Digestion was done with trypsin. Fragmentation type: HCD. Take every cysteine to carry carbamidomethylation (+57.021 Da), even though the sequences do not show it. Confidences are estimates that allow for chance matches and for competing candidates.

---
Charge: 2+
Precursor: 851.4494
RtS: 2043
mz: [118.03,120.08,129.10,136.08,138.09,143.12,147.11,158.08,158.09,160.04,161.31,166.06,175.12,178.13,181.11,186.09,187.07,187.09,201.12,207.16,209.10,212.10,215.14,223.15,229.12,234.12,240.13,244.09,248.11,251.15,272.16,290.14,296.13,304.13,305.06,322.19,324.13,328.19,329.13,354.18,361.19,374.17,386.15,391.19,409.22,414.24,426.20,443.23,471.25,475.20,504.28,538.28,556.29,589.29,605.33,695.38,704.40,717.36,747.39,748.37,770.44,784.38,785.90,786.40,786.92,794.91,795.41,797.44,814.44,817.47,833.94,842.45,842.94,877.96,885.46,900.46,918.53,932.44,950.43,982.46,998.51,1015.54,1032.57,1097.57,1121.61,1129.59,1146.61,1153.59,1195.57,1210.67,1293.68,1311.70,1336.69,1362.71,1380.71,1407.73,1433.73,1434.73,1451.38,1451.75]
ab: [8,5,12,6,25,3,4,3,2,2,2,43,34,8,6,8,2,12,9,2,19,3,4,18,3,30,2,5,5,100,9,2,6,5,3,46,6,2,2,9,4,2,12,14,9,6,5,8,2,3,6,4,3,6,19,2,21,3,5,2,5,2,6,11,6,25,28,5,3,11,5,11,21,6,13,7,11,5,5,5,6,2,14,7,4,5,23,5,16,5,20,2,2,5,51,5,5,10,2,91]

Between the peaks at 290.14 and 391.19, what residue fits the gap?
Subtraction gives 101.05, which matches the residue mass of threonine (T) (101.05).

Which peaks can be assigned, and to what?
- 251.15: b2
- 1451.75: y13
- 1380.71: y12
- 322.19: b3
- 175.12: y1
- 795.41: y14^2 13C
- 794.91: y14^2
- 1146.61: y10
- 704.40: y6
- 842.94: precursor-17^2
- 1293.68: y11
- 605.33: y5
- 209.10: internal HA
- 223.15: a2
- 391.19: y3
- 1032.57: y9
- 918.53: y8
- 817.47: y7
- 786.40: y14-17^2
- 842.45: precursor-18^2
- 1434.73: y13-17
- 409.22: b4
- 201.12: internal VT
- 443.23: internal NNTI
- 1097.57: b10
- 785.90: y14-18^2
- 181.11: internal HA-28
- 504.28: y4
- 296.13: internal HAS
- 998.51: b9
- 120.08: imm. F
- 1433.73: y13-18
- 1362.71: y12-18
- 1129.59: y10-17
- 538.28: b5-18
- 215.14: internal TI
- 556.29: b5
- 717.36: y13-18^2
- 158.09: y1-17
- 784.38: b7
- 290.14: y2
- 1311.70: b12
- 374.17: y3-17
- 1015.54: y9-17

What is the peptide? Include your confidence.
{"IHASFNNTIVTITDR": "secure, 99%"}

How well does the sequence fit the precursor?
The m/z calculates to 851.4496, so the error is -0.2 ppm.

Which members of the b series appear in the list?
b2, b3, b4, b5, b7, b9, b10 and b12.

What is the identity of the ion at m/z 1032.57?
The m/z 1032.57 peak is y9, meaning the last 9 residues (NTIVTITDR), charge 1+.

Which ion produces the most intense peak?
The peak at m/z 251.15 comes from b2, that is, the first 2 residues (IH), charge 1+.